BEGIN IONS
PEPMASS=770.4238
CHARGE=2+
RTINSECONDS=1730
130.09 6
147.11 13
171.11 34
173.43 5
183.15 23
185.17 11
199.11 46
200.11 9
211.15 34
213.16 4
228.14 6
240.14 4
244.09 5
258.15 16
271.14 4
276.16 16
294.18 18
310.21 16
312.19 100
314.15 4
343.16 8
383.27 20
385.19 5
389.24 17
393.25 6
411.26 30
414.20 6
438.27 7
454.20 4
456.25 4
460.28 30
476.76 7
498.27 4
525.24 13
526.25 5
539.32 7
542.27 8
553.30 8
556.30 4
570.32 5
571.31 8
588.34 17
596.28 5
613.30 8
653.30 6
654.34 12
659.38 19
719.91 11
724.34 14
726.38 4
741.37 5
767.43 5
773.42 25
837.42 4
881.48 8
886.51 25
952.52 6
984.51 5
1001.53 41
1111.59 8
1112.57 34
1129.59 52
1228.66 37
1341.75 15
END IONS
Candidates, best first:
1. TPLVQDLNAQALEK (prob. 99%)
Monoisotopic mass: 1538.8304 Da; Mass error: +1.7 ppm; Share of listed intensity explained: 88%; Bonds covered: 13 of 13; Protein: Bacterial extracellular solute-binding protein, family 7 (HMPREF0397_0438, D5RB53); Residues the ladder does not order: none
Annotation: 147.11 (y1+), 276.16 (y2+), 389.24 (y3+), 460.28 (y4+), 588.34 (y5+), 659.38 (y6+), 773.42 (y7+), 886.51 (y8+), 1001.53 (y9+), 1129.59 (y10+), 1228.66 (y11+), 1341.75 (y12+), 719.91 (y13++), 199.11 (b2+), 312.19 (b3+), 411.26 (b4+), 539.32 (b5+), 654.34 (b6+), 767.43 (b7+), 881.48 (b8+), 952.52 (b9+), 130.09 (y1-NH3+), 258.15 (y2-H2O+), 570.32 (y5-H2O+), 571.31 (y5-NH3+), 984.51 (y9-NH3+), 1111.59 (y10-H2O+), 1112.57 (y10-NH3+), 556.30 (y10-H2O++), 294.18 (b3-H2O+), 393.25 (b4-H2O+), 171.11 (a2+), 383.27 (a4+), 183.15 (internal PL-CO), 185.17 (internal LV-CO), 211.15 (internal PL), 213.16 (internal LV), 228.14 (internal VQ), 244.09 (internal QD), 271.14 (internal AQA), 310.21 (internal PLV), 343.16 (internal VQD), 385.19 (internal NAQA), 414.20 (internal DLNA), 438.27 (internal PLVQ), 456.25 (internal LVQD), 553.30 (internal PLVQD)

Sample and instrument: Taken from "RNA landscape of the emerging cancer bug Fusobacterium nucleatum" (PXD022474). organism=Fusobacterium nucleatum subsp. nucleatum ATCC 23726. Sample conditions: strain: ATCC 23726. The proteins had been digested by trypsin. Instrument: Orbitrap Fusion; fragmentation: HCD.